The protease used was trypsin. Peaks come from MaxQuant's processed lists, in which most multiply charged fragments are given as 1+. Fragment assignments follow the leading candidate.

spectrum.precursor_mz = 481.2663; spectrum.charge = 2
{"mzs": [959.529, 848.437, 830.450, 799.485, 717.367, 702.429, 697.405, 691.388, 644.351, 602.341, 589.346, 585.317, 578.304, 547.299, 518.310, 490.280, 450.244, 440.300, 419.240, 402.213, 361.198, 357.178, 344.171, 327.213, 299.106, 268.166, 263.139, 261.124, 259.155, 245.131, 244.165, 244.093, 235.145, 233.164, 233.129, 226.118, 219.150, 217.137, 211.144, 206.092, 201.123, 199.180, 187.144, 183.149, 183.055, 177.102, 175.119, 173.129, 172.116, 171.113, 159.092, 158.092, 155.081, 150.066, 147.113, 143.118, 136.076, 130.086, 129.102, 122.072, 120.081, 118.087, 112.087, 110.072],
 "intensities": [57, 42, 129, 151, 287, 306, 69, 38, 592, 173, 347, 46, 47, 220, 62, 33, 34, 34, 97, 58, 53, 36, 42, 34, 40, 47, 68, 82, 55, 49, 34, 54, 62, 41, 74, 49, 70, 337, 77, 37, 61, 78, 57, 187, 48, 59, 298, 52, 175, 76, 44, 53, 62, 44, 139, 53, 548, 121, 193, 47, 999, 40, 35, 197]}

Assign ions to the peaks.
y1 175.119; y3 419.240; y4 490.280; y5 547.299; y6 644.351; y8 848.437; b2 171.113; y1-NH3 158.092; y3-NH3 402.213; a2 143.118; internal PGA 226.118; immonium R-NH3 112.087; immonium F 120.081

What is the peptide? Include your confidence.
LGFPGAPFR - 0.99

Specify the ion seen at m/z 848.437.
You are looking at y8 at m/z 848.437, which corresponds to the last 8 residues (GFPGAPFR), charge 1+.